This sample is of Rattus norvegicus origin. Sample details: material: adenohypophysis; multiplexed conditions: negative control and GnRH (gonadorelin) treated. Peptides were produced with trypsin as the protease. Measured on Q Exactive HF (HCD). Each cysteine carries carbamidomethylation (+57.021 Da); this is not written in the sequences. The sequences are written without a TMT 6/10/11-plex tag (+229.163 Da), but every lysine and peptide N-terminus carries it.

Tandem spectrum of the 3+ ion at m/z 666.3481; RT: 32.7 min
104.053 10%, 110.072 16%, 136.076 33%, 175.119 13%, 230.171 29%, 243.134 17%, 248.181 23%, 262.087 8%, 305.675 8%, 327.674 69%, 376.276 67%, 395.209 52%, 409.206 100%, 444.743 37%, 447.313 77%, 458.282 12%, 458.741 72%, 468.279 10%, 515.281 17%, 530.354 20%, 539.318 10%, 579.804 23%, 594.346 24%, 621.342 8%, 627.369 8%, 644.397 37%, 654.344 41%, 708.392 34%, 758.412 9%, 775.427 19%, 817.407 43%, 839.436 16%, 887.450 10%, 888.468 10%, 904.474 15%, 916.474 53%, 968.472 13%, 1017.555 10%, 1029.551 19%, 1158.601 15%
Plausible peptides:
1. THADYVLEMNM(+15.99)AK (prob. 99%)
Formula: C81[13C]8H143N19[15N]2O26S2 | Calculated mass: 1996.0164 Da | Error: +3.1 ppm | Explained intensity: 81% | Cleavages seen: 11 of 12 | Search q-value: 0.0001 | Species: Rattus norvegicus | Precursor neutral mass: 1996.022 Da | Order not shown by the fragments: T1-H2
Fragment annotation: 409.206 (b5++); 447.313 (y2); 458.741 (b6++); 327.674 (b4++); 376.276 (y1); 916.474 (b6); 817.407 (b5); 654.344 (b4); 644.397 (y4-CH4SO); 708.392 (y4); 136.076 (immonium Y); 230.171 (whole tag); 594.346 (y3); 579.804 (b8++); 530.354 (y3-CH4SO); 1029.551 (b7); 515.281 (b7++); 243.134 (internal LE); 110.072 (immonium H); 839.436 (y5); 904.474 (y6-CH4SO); 1158.601 (b8); 968.472 (y6); 539.318 (b3); 104.053 (immonium M); 1017.555 (y7-CH4SO); 468.279 (b2); 262.087 (internal NM(+15.99))